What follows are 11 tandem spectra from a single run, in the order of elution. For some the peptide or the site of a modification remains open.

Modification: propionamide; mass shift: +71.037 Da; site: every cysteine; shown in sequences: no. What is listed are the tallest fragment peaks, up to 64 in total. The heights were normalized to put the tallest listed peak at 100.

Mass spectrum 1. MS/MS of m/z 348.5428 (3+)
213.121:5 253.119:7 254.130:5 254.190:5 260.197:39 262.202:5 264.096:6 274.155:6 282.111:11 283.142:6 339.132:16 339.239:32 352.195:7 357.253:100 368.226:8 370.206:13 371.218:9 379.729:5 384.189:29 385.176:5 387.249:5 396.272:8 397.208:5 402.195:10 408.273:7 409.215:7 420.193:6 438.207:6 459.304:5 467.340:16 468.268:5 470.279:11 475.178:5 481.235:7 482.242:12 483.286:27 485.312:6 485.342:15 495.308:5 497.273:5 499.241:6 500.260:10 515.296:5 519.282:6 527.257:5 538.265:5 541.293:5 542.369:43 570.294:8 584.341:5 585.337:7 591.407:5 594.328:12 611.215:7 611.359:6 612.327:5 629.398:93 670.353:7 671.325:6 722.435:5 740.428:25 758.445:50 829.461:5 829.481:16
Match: no reliable match

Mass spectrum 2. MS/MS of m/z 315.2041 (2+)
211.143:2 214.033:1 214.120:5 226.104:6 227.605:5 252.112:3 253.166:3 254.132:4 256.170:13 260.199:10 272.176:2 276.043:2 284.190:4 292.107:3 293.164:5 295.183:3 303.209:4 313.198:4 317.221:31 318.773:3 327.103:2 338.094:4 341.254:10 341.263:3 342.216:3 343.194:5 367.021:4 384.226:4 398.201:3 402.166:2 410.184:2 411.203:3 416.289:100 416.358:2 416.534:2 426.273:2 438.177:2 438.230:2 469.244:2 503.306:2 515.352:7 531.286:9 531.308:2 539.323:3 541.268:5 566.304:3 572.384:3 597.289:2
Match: GGVVGIK, probability 0.80
Annotation:
260.20,y2
317.22,y3
416.29,y4
515.35,y5
572.38,y6
214.12,b3
295.18,b4-H2O
256.17,internal GVV

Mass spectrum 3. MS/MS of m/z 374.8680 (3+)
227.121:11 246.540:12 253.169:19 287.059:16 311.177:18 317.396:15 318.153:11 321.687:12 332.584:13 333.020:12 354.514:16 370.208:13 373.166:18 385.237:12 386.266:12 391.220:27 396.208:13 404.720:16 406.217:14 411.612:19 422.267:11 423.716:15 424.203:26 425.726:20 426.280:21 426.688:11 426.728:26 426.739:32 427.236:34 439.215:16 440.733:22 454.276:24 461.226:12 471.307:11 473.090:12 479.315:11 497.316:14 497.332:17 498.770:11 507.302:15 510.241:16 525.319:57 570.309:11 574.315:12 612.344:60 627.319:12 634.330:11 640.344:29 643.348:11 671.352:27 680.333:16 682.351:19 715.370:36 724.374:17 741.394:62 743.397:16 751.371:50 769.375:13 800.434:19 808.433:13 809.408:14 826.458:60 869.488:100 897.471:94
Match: unknown

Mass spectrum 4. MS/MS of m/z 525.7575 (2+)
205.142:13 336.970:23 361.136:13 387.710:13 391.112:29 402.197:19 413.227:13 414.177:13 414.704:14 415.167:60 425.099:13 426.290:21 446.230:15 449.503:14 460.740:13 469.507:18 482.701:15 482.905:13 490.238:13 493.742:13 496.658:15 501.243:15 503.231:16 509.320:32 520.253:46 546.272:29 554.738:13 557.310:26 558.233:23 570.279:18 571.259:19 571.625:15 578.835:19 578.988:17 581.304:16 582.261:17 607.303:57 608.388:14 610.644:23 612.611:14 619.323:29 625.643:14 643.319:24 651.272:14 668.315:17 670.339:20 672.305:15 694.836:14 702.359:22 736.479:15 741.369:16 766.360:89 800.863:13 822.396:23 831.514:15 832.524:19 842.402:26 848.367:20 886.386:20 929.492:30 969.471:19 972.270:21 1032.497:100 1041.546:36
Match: unidentified

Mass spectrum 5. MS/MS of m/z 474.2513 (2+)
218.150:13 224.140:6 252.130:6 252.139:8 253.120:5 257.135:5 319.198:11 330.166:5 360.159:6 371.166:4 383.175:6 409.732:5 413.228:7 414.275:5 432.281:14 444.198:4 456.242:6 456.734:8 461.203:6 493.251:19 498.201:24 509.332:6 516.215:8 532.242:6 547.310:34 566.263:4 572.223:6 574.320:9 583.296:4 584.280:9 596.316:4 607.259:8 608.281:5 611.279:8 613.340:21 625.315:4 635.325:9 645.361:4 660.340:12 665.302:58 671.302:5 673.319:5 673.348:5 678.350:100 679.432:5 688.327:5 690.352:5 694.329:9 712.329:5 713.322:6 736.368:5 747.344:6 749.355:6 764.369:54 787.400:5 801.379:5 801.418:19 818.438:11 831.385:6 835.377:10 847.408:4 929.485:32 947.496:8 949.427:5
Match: unassigned

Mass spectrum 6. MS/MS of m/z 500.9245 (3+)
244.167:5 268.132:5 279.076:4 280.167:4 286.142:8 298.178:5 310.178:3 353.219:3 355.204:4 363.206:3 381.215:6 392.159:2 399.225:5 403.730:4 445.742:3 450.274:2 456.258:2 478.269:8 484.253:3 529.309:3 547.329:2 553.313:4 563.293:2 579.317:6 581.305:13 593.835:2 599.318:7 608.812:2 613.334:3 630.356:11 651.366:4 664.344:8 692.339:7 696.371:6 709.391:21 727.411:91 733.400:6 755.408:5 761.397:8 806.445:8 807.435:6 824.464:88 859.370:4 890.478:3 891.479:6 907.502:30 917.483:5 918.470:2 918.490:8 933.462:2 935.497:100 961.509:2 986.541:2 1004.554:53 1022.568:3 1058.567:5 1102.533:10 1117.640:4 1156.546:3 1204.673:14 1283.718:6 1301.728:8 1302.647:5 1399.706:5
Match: unassigned

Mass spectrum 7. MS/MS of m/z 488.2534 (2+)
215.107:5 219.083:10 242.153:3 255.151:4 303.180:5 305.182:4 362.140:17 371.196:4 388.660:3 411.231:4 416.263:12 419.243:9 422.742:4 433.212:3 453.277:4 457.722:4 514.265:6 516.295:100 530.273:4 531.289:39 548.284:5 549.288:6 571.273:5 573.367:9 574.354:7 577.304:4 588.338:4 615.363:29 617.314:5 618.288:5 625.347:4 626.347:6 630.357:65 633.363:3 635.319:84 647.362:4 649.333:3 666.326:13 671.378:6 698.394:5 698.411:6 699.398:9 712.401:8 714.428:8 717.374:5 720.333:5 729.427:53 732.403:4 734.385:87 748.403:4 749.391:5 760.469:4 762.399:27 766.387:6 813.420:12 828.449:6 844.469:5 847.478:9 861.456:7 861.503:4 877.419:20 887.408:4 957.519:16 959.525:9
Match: DMVVDIQR, probability 0.95
PTMs: none
Theoretical neutral mass: 974.4855 Da
Precursor error: +6.9 ppm
Stretches of unproven order: D1-M2, Q7-R8
Annotation:
303.18,y2
416.26,y3
531.29,y4
630.36,y5
729.43,y6
514.27,y4-NH3
712.40,y6-NH3
219.08,a2

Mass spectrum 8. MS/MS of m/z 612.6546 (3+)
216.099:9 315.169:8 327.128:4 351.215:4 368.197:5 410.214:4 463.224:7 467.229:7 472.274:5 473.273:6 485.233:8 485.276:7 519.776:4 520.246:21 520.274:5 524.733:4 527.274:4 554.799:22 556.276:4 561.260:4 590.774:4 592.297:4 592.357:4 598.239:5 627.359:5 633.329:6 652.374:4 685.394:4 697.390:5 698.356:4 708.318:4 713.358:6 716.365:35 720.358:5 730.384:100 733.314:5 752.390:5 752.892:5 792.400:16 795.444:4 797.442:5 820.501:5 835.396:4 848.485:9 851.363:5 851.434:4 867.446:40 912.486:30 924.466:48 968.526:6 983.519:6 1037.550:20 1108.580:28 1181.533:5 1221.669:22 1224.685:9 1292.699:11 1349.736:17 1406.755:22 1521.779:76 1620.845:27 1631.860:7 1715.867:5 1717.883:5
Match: unknown

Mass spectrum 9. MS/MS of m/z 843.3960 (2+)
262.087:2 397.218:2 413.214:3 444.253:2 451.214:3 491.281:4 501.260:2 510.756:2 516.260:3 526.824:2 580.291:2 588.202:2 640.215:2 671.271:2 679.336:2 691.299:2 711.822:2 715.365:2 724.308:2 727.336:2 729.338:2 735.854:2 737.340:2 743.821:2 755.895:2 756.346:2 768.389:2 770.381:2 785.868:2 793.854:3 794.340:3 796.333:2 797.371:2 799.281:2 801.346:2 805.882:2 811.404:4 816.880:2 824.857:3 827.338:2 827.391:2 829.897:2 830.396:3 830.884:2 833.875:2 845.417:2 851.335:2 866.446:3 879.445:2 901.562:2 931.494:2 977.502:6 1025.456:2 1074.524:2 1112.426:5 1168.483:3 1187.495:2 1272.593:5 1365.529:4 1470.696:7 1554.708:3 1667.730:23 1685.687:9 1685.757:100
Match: no confident match

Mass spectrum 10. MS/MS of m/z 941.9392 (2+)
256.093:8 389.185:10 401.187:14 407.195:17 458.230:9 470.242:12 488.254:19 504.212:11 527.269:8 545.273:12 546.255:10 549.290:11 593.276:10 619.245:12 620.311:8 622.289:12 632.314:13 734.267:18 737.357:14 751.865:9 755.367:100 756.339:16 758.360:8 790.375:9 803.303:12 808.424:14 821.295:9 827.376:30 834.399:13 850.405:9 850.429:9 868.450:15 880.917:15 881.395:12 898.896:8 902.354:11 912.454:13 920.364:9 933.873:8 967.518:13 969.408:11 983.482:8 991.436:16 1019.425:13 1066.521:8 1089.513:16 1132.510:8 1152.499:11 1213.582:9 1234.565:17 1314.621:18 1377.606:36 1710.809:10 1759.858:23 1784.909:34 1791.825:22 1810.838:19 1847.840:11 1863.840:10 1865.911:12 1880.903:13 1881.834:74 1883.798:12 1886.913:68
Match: no peptide assigned

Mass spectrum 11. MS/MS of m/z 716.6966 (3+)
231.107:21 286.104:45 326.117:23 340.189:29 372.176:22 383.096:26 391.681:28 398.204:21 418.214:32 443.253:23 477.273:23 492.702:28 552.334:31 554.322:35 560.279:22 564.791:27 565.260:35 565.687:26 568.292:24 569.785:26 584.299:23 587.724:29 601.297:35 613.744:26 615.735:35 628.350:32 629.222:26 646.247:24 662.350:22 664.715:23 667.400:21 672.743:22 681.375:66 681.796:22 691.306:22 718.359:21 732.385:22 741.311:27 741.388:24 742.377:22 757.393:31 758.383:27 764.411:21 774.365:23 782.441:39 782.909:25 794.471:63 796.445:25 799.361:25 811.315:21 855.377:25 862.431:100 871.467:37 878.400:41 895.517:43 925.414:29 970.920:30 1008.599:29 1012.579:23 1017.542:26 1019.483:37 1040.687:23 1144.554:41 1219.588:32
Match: unassigned

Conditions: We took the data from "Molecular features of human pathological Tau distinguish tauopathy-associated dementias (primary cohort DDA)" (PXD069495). Sample origin: Homo sapiens. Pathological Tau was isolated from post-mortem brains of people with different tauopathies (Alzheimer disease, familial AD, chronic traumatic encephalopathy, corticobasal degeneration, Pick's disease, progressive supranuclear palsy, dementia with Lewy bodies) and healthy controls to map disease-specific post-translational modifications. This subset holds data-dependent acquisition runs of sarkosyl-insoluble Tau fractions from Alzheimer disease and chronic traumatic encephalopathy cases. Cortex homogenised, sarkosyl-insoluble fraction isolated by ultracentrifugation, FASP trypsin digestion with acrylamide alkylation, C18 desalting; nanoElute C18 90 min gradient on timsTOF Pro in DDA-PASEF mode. Recorded for this sample: material: cerebral cortex; clinical group: Alzheimer disease; extract: sarkosyl-insoluble fraction. Peptides were produced with trypsin as the protease. Which instrument? timsTOF Pro.